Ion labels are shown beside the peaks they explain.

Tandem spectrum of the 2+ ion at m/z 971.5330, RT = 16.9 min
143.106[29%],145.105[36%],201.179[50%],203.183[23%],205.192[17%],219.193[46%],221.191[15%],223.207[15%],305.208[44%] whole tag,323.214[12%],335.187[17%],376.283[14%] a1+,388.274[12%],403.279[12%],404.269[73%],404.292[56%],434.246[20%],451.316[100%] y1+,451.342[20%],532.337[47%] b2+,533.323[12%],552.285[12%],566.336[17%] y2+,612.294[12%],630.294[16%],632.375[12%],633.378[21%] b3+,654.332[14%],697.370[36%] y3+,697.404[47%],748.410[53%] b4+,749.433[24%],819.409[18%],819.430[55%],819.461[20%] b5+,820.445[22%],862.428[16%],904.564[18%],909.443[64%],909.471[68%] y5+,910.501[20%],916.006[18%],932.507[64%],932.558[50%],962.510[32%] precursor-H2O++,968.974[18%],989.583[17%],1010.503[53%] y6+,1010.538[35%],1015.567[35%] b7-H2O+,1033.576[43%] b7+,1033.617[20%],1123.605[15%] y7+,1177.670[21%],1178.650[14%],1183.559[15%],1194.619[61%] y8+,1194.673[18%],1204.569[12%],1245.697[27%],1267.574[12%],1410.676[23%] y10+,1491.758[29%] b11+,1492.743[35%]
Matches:
* [iTRAQ8plex]-VQTDALTPDMDK[iTRAQ8plex] - very high
Molecular formula: C69[13C]14H140N20[15N]2O28S
Precursor error: +9.1 ppm
Bonds covered: 9 of 11
Precursor neutral mass: 1941.051 Da

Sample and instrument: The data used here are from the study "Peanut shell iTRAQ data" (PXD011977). Sample organism: Arachis hypogaea. The protein sample was treated with trypsin for digestion. Acquisition instrument: TripleTOF 5600.